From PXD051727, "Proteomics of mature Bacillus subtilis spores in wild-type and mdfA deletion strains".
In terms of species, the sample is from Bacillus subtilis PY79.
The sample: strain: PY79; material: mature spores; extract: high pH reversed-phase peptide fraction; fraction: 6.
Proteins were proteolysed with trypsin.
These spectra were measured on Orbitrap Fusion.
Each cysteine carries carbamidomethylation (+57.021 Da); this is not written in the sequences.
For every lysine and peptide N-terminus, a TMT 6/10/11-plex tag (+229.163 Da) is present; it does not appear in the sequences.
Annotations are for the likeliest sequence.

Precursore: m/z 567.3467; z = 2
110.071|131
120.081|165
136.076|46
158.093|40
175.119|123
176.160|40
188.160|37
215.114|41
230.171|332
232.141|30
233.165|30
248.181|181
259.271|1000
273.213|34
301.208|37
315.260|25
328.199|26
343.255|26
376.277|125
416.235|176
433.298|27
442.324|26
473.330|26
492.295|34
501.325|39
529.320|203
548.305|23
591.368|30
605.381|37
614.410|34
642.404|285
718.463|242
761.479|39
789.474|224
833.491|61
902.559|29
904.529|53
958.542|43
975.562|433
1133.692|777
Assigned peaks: 175.119 y1+; 232.141 y2+; 492.295 y4+; 605.381 y5+; 718.463 y6+; 833.491 y7+; 301.208 b1+; 416.235 b2+; 529.320 b3+; 642.404 b4+; 789.474 b5+; 902.559 b6+; 158.093 y1-NH3+; 215.114 y2-NH3+; 328.199 y3-NH3+; 273.213 a1+; 501.325 a3+; 614.410 a4+; 761.479 a5+; 1133.692 parent+; 120.081 imm. F; 230.171 intact tag
ID: ADLIFIGR
Certainty: 99%
PTMs: only the fixed ones
Chemical formula: C50[13C]4H89N12[15N]O13
Error: -1.7 ppm
Matched intensity: 57%
Bonds covered: 7 of 7
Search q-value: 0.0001
Measured neutral mass: 1132.679 Da